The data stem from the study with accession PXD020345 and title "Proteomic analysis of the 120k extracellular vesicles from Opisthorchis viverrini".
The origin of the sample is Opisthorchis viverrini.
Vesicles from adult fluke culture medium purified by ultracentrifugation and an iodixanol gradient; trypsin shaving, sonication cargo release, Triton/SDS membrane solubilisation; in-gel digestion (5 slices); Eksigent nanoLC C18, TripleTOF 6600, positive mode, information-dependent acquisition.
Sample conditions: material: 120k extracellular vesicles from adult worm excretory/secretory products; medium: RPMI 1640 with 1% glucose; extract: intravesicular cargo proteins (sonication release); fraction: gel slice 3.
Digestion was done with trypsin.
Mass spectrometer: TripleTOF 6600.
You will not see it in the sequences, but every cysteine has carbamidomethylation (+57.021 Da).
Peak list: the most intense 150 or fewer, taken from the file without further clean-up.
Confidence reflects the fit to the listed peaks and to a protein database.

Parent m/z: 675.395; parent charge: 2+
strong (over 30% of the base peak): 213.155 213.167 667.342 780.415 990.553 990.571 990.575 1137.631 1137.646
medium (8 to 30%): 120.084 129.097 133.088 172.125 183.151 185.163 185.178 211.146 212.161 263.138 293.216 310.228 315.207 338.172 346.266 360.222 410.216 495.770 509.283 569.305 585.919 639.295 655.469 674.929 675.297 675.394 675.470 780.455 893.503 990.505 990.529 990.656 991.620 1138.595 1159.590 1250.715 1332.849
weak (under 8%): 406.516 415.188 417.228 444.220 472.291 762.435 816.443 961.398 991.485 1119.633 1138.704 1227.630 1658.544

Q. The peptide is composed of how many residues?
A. Length: 12 residues.

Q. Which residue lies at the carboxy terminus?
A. That is lysine (K).

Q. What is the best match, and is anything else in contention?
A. VLFPLISAFSQK (near certain)

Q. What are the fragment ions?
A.
* 990.553 = y9+
* 213.155 = b2+
* 1137.631 = y10+
* 780.415 = y7+
* 667.342 = y6+
* 185.163 = a2+
* 569.305 = y10++
* 893.503 = y8+
* 495.770 = y9++
* 675.394 = prec++
* 360.222 = b3+
* 509.283 = y4+
* 1250.715 = y11+
* 762.435 = y7-H2O+
* 1119.633 = y10-H2O+